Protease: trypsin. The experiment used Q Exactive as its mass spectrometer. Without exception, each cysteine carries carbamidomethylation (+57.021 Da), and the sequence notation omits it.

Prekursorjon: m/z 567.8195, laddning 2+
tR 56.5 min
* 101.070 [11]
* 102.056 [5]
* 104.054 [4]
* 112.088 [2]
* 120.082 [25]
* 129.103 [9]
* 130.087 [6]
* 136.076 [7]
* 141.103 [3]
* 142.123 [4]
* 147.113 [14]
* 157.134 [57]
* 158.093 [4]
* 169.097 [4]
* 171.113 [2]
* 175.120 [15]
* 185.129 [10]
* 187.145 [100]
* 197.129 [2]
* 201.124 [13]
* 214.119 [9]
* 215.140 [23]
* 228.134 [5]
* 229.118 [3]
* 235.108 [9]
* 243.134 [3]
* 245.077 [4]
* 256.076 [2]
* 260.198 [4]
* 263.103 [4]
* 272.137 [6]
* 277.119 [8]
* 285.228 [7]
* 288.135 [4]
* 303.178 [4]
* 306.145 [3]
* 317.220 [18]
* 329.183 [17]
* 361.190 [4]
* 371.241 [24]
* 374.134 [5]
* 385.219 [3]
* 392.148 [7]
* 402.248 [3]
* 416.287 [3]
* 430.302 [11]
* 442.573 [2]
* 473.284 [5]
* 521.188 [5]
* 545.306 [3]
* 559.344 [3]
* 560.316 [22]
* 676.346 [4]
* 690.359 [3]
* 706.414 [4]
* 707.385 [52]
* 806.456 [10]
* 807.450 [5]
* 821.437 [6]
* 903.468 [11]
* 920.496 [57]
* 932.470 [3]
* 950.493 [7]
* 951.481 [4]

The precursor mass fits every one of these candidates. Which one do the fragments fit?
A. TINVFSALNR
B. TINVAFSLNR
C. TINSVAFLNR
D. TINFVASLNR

A = TINVFSALNR.

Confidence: 0.99
Labelled peaks: y1 at 175.120, y3 at 402.248, y4 at 473.284, y5 at 560.316, y6 at 707.385, y7 at 806.456, y8 at 920.496, b2 at 215.140, b3 at 329.183, y1-NH3 at 158.093, y2-NH3 at 272.137, y3-NH3 at 385.219, y6-NH3 at 690.359, y8-NH3 at 903.468, b2-H2O at 197.129, a2 at 187.145, int AL-CO at 157.134, int AL at 185.129, int NV at 214.119, int IN at 228.134, int FS at 235.108, int FSA-H2O at 288.135, int FSA at 306.145, int NVF at 361.190, R-NH3 immonium at 112.088, F immonium at 120.082